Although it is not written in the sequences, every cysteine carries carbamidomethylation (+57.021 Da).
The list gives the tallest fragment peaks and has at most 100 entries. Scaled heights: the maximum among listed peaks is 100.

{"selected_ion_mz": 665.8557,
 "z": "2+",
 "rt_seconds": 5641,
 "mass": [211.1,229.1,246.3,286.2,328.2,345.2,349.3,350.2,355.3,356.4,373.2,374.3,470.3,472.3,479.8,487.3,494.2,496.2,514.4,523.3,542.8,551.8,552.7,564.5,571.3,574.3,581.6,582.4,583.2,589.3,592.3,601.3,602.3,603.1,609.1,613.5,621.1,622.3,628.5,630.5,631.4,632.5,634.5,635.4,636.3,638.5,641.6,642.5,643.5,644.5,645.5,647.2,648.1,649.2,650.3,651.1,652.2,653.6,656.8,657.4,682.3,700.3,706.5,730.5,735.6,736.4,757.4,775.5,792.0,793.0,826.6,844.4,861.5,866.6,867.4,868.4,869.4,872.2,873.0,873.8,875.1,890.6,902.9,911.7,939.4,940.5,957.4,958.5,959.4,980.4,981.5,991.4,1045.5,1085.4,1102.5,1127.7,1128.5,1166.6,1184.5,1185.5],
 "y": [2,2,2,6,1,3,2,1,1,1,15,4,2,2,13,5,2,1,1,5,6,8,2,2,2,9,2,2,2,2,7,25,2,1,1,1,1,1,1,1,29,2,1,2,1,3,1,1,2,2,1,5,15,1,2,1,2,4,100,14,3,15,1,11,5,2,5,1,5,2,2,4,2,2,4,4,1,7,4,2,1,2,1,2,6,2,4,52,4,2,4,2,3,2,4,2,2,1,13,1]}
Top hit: (ac)-SVGSPMVGSLQVK
Match probability: 99%
PTMs: acetylation on the N-terminus
Chemical formula: C57H99N15O19S
Calculated monoisotopic mass: 1329.6962 Da
Mass error: +0.5 ppm
Matched intensity: 67%
Measured neutral mass: 1329.697 Da
Ions assigned: [(656.8, "prec-H2O++"), (958.5, "y9"), (631.4, "y6"), (601.3, "b6"), (700.3, "b7"), (373.2, "b4"), (1184.5, "b12"), (479.8, "y9++"), (730.5, "y7"), (574.3, "y5"), (551.8, "y11++"), (286.2, "b3"), (939.4, "b10-H2O"), (523.3, "y10++"), (757.4, "b8"), (487.3, "y4"), (844.4, "b9"), (957.4, "b10"), (959.4, "y9 13C"), (1102.5, "y11"), (345.2, "a4"), (1045.5, "y10"), (682.3, "b7-H2O"), (861.5, "y8"), (211.1, "b2-H2O"), (583.2, "b6-H2O"), (940.5, "b10-H2O 13C"), (602.3, "b6 13C"), (632.5, "y6 13C"), (1185.5, "b12 13C")]

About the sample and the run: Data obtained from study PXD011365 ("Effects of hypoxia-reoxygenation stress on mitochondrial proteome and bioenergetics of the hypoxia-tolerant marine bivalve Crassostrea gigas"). Biological source: Magallana gigas. Sample details: material: gill mitochondria; extract: phosphoprotein-enriched mitochondrial proteins. For digestion, trypsin was used. Acquired with CID fragmentation. Fragment tolerance: 0.5 m/z.